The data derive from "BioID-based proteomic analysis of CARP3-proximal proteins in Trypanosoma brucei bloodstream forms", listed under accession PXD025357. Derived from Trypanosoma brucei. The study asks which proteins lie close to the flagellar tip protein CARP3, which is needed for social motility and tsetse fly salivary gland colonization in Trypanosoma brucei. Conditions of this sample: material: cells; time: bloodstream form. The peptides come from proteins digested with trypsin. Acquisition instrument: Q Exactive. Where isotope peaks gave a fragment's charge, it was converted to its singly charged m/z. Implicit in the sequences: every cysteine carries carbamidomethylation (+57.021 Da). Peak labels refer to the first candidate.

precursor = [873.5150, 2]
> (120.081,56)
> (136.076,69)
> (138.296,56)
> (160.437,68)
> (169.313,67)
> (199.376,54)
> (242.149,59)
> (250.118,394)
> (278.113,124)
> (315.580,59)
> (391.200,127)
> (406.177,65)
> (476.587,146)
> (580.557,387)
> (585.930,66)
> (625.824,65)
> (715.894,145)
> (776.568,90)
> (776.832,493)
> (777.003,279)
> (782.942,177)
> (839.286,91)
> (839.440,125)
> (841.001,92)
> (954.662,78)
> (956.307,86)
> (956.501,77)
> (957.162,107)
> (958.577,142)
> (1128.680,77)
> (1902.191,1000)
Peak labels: 250.12 is a2, 958.58 is y9, 391.20 is b3, 278.11 is b2, 1128.68 is y11, 136.08 is Imm-Y
Best match: NYIGAVGLQAVTSLLVK
Conf.: highly likely, 90%
PTMs: none; Molecular formula: C80H136N20O23; Calculated monoisotopic mass: 1745.0087 Da; Backbone bonds with an ion: 4 of 16; Source protein: Flagellar Member 5 (Tb09.211.4280, Q38D82); Taxon: Trypanosoma brucei; Precursor neutral mass: 1745.015 Da